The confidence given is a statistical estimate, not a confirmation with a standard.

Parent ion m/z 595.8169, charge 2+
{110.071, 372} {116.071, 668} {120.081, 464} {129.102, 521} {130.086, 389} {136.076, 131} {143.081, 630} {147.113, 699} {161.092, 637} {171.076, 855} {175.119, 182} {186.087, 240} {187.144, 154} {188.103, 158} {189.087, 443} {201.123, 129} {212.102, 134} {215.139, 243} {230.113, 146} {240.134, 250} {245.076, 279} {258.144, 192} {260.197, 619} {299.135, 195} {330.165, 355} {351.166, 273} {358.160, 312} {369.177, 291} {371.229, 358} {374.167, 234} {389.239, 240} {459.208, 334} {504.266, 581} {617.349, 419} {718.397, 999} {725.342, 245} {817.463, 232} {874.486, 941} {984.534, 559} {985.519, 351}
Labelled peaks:
| m/z | ion |
|---|---|
| 147.113 | y1 +K |
| 260.197 | y2 +I |
| 389.239 | y3 +E |
| 504.266 | y4 +D |
| 617.349 | y5 +L |
| 718.397 | y6 +T |
| 817.463 | y7 +V |
| 874.486 | y8 +G |
| 189.087 | b2 +ST |
| 374.167 | b4 +QG |
| 129.102 | y1-H2O |
| 130.086 | y1-NH3 |
| 371.229 | y3-H2O |
| 984.534 | y9-H2O |
| 985.519 | y9-NH3 |
| 171.076 | b2-H2O |
| 299.135 | b3-H2O |
| 161.092 | a2 |
| 186.087 | int(QG) |
| 187.144 | int(TL-CO) |
| 201.123 | int(VT) |
| 212.102 | int(TQ-H2O) |
| 215.139 | int(TL) |
| 230.113 | int(TQ) |
| 240.134 | int(GVT-H2O) |
| 245.076 | int(DE) |
| 258.144 | int(GVT) |
| 330.165 | int(TLD) |
| 358.160 | int(LDE) |
| 459.208 | int(TLDE) |
Top hit: STQGVTLDEIK (confidence 99%)
Molecular formula: C50H87N13O20 | Calculated monoisotopic mass: 1189.6190 Da | Intensity explained: 78% | Cleavages seen: 9 of 10 | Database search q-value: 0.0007 | Order not shown by the fragments: S1-T2

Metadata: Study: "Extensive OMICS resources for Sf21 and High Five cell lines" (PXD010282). Species in the dataset: Spodoptera frugiperda and Trichoplusia ni. Sample conditions: strain: Sf21; material: cells; extract: tryptic peptides, high pH reversed-phase prefractionated; method: MaxQuant Andromeda peak list, HCD FTMS. Digestion was done with trypsin. The software merged each recognised isotope cluster into one peak at charge 1.